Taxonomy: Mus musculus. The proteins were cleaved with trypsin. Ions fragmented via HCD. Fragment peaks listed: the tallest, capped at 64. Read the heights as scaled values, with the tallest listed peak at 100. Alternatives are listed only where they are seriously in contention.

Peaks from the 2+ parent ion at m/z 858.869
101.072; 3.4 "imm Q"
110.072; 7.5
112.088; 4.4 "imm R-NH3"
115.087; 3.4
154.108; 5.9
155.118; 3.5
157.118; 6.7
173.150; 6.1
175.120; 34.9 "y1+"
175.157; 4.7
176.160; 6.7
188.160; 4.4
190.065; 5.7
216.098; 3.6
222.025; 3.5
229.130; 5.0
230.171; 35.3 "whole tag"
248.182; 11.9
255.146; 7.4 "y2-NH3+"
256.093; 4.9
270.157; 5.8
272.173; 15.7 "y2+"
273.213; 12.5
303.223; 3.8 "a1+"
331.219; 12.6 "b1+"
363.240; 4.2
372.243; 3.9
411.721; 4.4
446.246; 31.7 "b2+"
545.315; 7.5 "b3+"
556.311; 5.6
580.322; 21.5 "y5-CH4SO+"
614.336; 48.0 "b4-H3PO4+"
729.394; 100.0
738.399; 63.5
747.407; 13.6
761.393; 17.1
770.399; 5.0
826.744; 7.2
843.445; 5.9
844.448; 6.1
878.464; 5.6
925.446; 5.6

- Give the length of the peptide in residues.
  Residue count: 12.

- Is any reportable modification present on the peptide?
  Yes (a TMT 6/10/11-plex tag on the N-terminus, phosphorylation on S4, phosphorylation on S7 and oxidation on M10).

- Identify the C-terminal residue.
  Arginine, i.e. R.

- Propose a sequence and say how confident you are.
  (tmt)-TDVS(ph)PPS(ph)PQM(ox)PR
Probability correct: 99%